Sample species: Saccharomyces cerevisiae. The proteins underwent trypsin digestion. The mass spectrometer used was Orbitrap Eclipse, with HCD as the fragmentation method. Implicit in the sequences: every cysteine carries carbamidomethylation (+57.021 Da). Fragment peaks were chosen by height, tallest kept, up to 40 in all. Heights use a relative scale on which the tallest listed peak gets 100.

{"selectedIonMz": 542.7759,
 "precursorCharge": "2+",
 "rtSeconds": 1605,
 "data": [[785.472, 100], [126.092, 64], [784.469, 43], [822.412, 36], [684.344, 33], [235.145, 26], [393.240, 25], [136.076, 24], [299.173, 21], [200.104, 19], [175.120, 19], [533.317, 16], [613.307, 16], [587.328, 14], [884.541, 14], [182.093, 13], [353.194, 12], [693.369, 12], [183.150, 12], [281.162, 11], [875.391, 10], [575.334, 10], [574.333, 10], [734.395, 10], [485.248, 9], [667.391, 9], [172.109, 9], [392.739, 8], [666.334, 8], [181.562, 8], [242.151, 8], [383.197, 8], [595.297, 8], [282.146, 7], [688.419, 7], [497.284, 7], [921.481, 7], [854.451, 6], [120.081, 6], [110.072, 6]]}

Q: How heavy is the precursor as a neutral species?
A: Multiplying (m/z − 1.00728) by 2 gives a neutral mass of 1083.537 Da.

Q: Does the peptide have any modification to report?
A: Yes, the peptide is modified: acetylation on K5.

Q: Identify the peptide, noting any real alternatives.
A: YVESK(+42.01)NFR
How sure: 99%

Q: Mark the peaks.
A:
m/z 120.081: Imm-F
m/z 126.092: Imm-K(ac)-NH3
m/z 136.076: Imm-Y
m/z 175.120: y1
m/z 235.145: a2
m/z 693.369: y5
m/z 822.412: y6
m/z 921.481: y7

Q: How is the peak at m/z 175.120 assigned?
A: The identity of the m/z 175.120 peak is y1: the last residue (R), charge 1+.

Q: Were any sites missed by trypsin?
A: None.

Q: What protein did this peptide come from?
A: Aminopeptidase 2, mitochondrial (APE2, P32454), residues 300 to 307.